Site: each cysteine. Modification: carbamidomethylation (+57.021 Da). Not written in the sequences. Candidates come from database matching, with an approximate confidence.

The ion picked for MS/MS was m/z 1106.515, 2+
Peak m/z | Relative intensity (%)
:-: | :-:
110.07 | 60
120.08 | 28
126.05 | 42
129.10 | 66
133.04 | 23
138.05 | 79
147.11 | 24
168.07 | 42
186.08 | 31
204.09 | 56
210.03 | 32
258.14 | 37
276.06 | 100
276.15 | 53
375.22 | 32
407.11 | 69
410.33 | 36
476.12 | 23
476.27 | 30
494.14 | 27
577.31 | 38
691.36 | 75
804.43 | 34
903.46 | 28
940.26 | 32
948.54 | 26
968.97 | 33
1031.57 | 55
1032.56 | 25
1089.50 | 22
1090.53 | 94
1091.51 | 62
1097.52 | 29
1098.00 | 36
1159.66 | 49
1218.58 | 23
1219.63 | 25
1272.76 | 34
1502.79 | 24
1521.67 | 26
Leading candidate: CDMSSEDDIKNLINTTVEK (high, 90%)
Chemical formula: C89H150N24O37S2 | Monoisotopic mass: 2211.0035 Da | Matched intensity: 59% | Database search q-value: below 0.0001
Fragment assignments: b2 = 276.06; y6 = 691.36; b3 = 407.11; y1-H2O = 129.10; y9 = 1031.57; y2 = 276.15; y10 = 1159.66; y5 = 577.31; y2-H2O = 258.14; parent-NH3^2+ = 1098.00; y7 = 804.43; y11 = 1272.76; y17^2+ = 968.97; y3 = 375.22; b8 = 940.26; y4 = 476.27; parent-H2O^2+ = 1097.52; y16^2+ = 903.46; b4 = 494.14; b13 = 1521.67; y1 = 147.11; y13 = 1502.79; b4-H2O = 476.12; a1 = 133.04

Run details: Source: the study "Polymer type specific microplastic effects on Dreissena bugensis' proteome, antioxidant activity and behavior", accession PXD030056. This sample is of Dreissena rostriformis bugensis origin. The sample: material: digestive gland. The proteins were cleaved with trypsin. Instrument used: Q Exactive HF-X.